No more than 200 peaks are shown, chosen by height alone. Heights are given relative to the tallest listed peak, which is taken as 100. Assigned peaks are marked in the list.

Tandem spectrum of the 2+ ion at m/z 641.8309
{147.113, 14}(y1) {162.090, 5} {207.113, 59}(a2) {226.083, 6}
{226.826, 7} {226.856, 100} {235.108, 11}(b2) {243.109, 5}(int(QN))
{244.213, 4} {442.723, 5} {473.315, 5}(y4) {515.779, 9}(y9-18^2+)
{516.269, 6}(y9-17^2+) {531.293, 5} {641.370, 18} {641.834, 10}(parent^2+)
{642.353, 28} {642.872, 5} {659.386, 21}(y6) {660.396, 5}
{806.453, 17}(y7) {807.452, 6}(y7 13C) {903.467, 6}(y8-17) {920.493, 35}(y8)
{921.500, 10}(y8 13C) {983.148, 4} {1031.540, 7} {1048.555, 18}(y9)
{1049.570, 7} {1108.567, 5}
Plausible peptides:
  SFQNFGERAVK (high, 99%)
Chemical formula: C57H87N17O17; Theoretical neutral mass: 1281.6466 Da; Error: +0.5 ppm; Matched intensity: 53%; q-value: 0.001; Protein match: Albumin (ALB, P35747)

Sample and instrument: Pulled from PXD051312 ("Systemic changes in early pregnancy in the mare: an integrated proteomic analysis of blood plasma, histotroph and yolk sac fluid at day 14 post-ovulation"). The sample was obtained from Equus caballus. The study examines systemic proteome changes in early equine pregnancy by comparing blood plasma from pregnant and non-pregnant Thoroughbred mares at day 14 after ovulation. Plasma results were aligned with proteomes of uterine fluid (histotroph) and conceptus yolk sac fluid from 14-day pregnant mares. The sample: health: non-pregnant; time: day 14 post-ovulation. The enzyme used for digestion was trypsin. Fragmentation | HCD.